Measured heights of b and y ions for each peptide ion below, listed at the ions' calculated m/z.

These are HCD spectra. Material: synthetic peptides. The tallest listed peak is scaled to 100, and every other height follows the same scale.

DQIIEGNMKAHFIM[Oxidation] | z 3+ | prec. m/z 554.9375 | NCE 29
1193.5442; I=6 <y10>
1064.5016; I=6 <y9>
1029.5034; I=2 <b9>
893.4372; I=3 <y7>
762.3967; I=4 <y6>
710.3598; I=65 <y12^2>
653.8177; I=84 <y11^2>
634.3018; I=3 <y5>
597.2758; I=39 <y10^2>
563.2646; I=3 <y4>
532.7545; I=24 <y9^2>
515.2553; I=3 <b9^2>
504.2437; I=2 <y8^2>
470.2609; I=3 <b4>
447.2222; I=2 <y7^2>
426.2057; I=5 <y3>
357.1768; I=15 <b3>
279.1373; I=13 <y2>
244.0928; I=100 <b2>
166.0532; I=34 <y1>

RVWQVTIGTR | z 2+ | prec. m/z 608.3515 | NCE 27
1059.5946; I=59 <y9>
1041.5840; I=53 <b9>
960.5261; I=24 <y8>
940.5363; I=20 <b8>
883.5148; I=36 <b7>
774.4468; I=11 <y7>
770.4308; I=21 <b6>
669.3831; I=22 <b5>
646.3882; I=16 <y6>
530.3009; I=9 <y9^2>
333.1881; I=11 <y3>
175.1190; I=100 <y1>

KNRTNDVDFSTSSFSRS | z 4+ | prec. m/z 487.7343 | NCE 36
1090.5276; I=2 <b9>
943.4592; I=9 <b8>
828.4323; I=3 <b7>
771.3632; I=7 <y7>
729.3638; I=6 <b6>
670.3155; I=42 <y6>
614.3369; I=3 <b5>
589.2834; I=16 <b10^2>
583.2834; I=70 <y5>
545.7675; I=36 <b9^2>
496.2514; I=69 <y4>
472.2332; I=100 <b8^2>
414.7198; I=16 <b7^2>
393.1914; I=3 <b10^3>
386.1852; I=2 <y7^2>
365.1855; I=18 <b6^2>
364.1807; I=5 <b9^3>
349.1830; I=57 <y3>
335.6614; I=1 <y6^2>
292.1454; I=3 <y5^2>
262.1510; I=7 <y2>
248.6293; I=8 <y4^2>
106.0499; I=70 <y1>

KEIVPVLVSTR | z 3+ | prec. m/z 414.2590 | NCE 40
779.5026; I=2 <b7>
771.4723; I=2 <y7>
674.4196; I=9 <y6>
666.4185; I=17 <b6>
575.3511; I=78 <y5>
567.3501; I=22 <b5>
470.2973; I=96 <b4>
462.2671; I=100 <y4>
371.2289; I=24 <b3>
363.1987; I=80 <y3>
276.1666; I=12 <y2>
258.1448; I=25 <b2>
231.6372; I=2 <y4^2>
175.1190; I=56 <y1>

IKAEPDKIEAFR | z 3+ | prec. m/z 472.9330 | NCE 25
1104.5684; I=1 <y9>
975.5258; I=5 <y8>
878.4730; I=1 <y7>
782.4407; I=4 <b7>
763.4461; I=1 <y6>
654.3457; I=4 <b6>
652.3539; I=28 <y11^2>
635.3511; I=9 <y5>
621.8401; I=1 <b11^2>
588.3064; I=100 <y10^2>
552.7878; I=4 <y9^2>
548.3058; I=1 <b10^2>
522.2671; I=17 <y4>
512.7873; I=1 <b9^2>
488.2665; I=53 <y8^2>
448.2660; I=4 <b8^2>
442.2660; I=4 <b4>
439.7402; I=1 <y7^2>
393.2245; I=6 <y3>
391.7240; I=2 <b7^2>
382.2267; I=5 <y6^2>
327.6765; I=1 <b6^2>
322.1874; I=1 <y2>
318.1792; I=4 <y5^2>
313.2234; I=2 <b3>
242.1863; I=10 <b2>
175.1190; I=2 <y1>

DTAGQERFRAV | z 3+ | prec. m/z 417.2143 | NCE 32
567.8044; I=7 <y10^2>
517.2805; I=100 <y9^2>
492.2929; I=5 <y4>
481.7620; I=56 <y8^2>
453.2512; I=4 <y7^2>
389.2219; I=3 <y6^2>
345.2245; I=1 <y3>
324.7007; I=5 <y5^2>
217.0819; I=7 <b2>
189.1234; I=2 <y2>
118.0863; I=3 <y1>

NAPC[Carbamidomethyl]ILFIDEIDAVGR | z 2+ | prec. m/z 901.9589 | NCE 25
1617.8304; I=5 <y14>
1571.7775; I=1 <b14>
1520.7777; I=2 <y13>
1472.7090; I=1 <b13>
1401.6719; I=1 <b12>
1360.7471; I=5 <y12>
1286.6449; I=1 <b11>
1247.6631; I=17 <y11>
1173.5609; I=1 <b10>
1134.5790; I=23 <y10>
1044.5183; I=1 <b9>
987.5106; I=15 <y9>
929.4913; I=2 <b8>
874.4265; I=15 <y8>
844.9374; I=4 <y15^2>
816.4073; I=3 <b7>
809.4189; I=100 <y14^2>
760.8925; I=1 <y13^2>
759.3995; I=4 <y7>
680.8772; I=1 <y12^2>
669.3389; I=6 <b6>
630.3569; I=2 <y6>
556.2548; I=6 <b5>
517.2729; I=3 <y5>
443.1707; I=2 <b4>
402.2459; I=3 <y4>
331.2088; I=2 <y3>
283.1401; I=2 <b3>
232.1404; I=7 <y2>
186.0873; I=4 <b2>
175.1190; I=1 <y1>

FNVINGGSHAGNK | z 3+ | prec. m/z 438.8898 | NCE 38
954.4752; I=13 <y10>
841.3911; I=75 <y9>
727.3482; I=58 <y8>
670.3267; I=18 <y7>
613.3052; I=13 <y6>
526.2732; I=21 <y5>
421.1992; I=22 <y9^2>
389.2143; I=40 <y4>
364.1777; I=40 <y8^2>
318.1772; I=19 <y3>
263.6403; I=14 <y5^2>
262.1186; I=100 <b2>
195.1108; I=12 <y4^2>
147.1128; I=85 <y1>
131.0815; I=10 <y2^2>

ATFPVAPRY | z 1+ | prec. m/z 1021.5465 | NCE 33
840.4727; I=86 <b8>
702.3933; I=73 <y6>
587.3188; I=43 <b6>
516.2817; I=38 <b5>
506.2722; I=46 <y4>
435.2350; I=100 <y3>
417.2133; I=55 <b4>

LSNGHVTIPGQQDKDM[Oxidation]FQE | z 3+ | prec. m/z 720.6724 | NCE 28
1338.5631; I=3 <y11>
1241.5103; I=4 <y10>
1232.6382; I=3 <b12>
1104.5796; I=6 <b11>
1056.4303; I=8 <y8>
1006.9784; I=4 <b18^2>
976.5211; I=8 <b10>
942.9491; I=12 <b17^2>
928.3717; I=12 <y7>
894.9147; I=4 <y15^2>
869.4149; I=38 <b16^2>
822.4468; I=100 <b8>
813.3447; I=3 <y6>
795.8972; I=15 <b15^2>
709.3628; I=38 <b7>
674.3362; I=3 <b13^2>
669.7852; I=24 <y11^2>
616.8228; I=3 <b12^2>
608.3151; I=26 <b6>
552.7935; I=2 <b11^2>
509.2467; I=17 <b5>
460.2534; I=3 <b9^2>
423.1874; I=5 <y3>
411.7271; I=2 <b8^2>
372.1878; I=3 <b4>
355.1850; I=3 <b7^2>
276.1190; I=12 <y2>
201.1234; I=8 <b2>
148.0604; I=36 <y1>